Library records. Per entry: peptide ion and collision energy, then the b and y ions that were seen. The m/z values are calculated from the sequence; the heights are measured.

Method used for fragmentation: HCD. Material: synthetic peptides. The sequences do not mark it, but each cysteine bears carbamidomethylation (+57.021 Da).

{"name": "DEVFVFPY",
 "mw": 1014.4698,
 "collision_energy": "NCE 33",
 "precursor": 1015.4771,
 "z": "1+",
 "peakList": [[182.08,18,"y1"],[245.08,392,"b2"],[279.13,629,"y2"],[344.15,999,"b3"],[426.20,258,"y3"],[491.21,636,"b4"],[590.28,137,"b5"],[737.35,7,"b6"]]}

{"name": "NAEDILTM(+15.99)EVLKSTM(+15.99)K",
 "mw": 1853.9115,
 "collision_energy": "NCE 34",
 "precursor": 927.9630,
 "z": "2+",
 "peakList": [[147.11,267,"y1"],[186.09,707,"b2"],[294.15,216,"y2"],[315.13,390,"b3"],[430.16,999,"b4"],[482.23,249,"y4"],[543.24,292,"b5"],[610.32,194,"y5"],[723.41,152,"y6"],[1199.60,145,"y10"],[1312.69,177,"y11"]]}

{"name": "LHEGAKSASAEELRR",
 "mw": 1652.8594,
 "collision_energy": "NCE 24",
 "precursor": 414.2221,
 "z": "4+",
 "peakList": [[166.11,3,"y2++"],[175.12,75,"y1"],[222.66,776,"y3++"],[251.15,688,"b2"],[287.18,159,"y4++"],[287.49,8,"y7+++"],[311.17,14,"y8+++"],[318.68,122,"b6++"],[331.22,5,"y2"],[340.18,175,"y9+++"],[351.70,20,"y5++"],[362.19,130,"b7++"],[380.19,121,"b3"],[382.88,108,"y10+++"],[387.22,94,"y6++"],[397.71,84,"b8++"],[406.56,30,"y11+++"],[425.57,361,"y12+++"],[430.73,624,"y7++"],[437.21,40,"b4"],[441.23,11,"b9++"],[466.25,422,"y8++"],[468.58,931,"y13+++"],[493.92,28,"b14+++"],[508.25,244,"b5"],[509.77,783,"y9++"],[514.27,999,"y14+++"],[541.27,37,"b11++"],[573.81,27,"y10++"],[605.79,70,"b12++"],[636.35,80,"b6"],[637.84,43,"y12++"],[702.37,28,"y13++"]]}